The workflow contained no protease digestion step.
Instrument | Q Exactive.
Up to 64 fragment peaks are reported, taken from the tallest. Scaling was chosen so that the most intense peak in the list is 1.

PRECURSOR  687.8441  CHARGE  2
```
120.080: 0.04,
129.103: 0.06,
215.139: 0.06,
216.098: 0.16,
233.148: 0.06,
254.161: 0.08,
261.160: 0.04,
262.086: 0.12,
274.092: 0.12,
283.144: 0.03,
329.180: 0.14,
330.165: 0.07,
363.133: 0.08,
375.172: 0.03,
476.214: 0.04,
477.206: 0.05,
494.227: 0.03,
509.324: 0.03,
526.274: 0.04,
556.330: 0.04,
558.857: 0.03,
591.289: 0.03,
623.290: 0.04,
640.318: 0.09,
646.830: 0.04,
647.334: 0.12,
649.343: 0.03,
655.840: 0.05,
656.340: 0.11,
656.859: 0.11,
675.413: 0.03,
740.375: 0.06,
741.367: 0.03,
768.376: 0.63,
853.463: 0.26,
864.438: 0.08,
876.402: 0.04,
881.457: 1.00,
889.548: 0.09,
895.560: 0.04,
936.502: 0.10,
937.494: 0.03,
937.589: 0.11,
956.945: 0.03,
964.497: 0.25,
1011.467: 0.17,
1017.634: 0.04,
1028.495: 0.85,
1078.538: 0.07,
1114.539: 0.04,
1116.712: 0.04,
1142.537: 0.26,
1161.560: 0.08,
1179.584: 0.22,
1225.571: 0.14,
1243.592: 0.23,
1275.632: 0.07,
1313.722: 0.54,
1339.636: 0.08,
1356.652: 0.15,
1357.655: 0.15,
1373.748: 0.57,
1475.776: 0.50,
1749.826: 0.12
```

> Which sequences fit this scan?
RPQGSNQLM(ox)NTL (very strong)

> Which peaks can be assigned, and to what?
233.148 [y2], 494.227 [y4], 254.161 [b2], 526.274 [b5], 640.318 [b6], 768.376 [b7], 881.457 [b8], 1028.495 [b9], 1142.537 [b10], 1243.592 [b11], 215.139 [y2-H2O], 329.180 [y3-H2O], 330.165 [y3-NH3], 476.214 [y4-H2O], 477.206 [y4-NH3], 623.290 [b6-NH3], 864.438 [b8-NH3], 964.497 [b9-CH4SO], 1011.467 [b9-NH3], 1078.538 [b10-CH4SO], 1179.584 [b11-CH4SO], 1225.571 [b11-H2O], 740.375 [a7], 853.463 [a8], 1114.539 [a10], 655.840 [parent-CH4SO(2+)], 216.098 [internal-NT], 262.086 [internal-M(ox)N], 363.133 [internal-M(ox)NT], 375.172 [internal-LM(ox)N]

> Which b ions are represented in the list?
b2, b5, b6, b7, b8, b9, b10 and b11.

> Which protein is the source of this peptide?
ELL-associated factor 1 (EAF1, Q96JC9), residues 242 to 253.

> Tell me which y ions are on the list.
y2 and y4.